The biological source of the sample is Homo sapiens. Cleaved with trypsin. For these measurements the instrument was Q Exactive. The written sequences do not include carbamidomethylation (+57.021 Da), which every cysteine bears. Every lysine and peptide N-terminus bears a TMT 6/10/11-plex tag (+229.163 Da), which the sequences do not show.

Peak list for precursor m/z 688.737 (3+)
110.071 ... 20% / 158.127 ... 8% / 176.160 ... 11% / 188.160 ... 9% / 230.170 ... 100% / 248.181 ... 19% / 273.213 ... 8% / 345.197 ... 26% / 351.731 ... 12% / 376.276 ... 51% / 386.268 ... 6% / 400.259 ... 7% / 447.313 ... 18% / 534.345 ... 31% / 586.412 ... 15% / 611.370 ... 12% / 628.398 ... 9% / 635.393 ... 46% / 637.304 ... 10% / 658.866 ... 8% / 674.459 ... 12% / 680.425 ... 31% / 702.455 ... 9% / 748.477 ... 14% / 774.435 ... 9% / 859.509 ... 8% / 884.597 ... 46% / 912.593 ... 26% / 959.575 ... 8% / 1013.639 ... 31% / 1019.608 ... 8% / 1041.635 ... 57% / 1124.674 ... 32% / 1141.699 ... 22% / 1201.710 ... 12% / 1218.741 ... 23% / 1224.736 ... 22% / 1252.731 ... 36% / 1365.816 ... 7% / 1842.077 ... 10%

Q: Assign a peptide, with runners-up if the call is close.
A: DKPIEM(ox)QLTSAK (confidence 99%)

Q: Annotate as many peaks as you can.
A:
whole tag: 230.170
b1: 345.197
b2^2: 351.731
y1: 376.276
b3^2: 400.259
y2: 447.313
y3: 534.345
y4: 635.393
b7^2: 658.866
a2: 674.459
b2: 702.455
y5: 748.477
y6-NH3: 859.509
a4: 884.597
b4: 912.593
y7-CH4SO: 959.575
a5: 1013.639
b5: 1041.635
b6-CH4SO: 1124.674
b7-CH4SO: 1252.731
b8-CH4SO: 1365.816

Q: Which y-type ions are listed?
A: y1, y2, y3, y4 and y5.

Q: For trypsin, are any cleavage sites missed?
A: No.

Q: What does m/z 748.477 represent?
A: m/z 748.477 is identified as y5, representing the last 5 residues (LTSAK), charge 1+.

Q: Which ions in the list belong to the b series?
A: b1, b2, b3, b4, b5 and b7.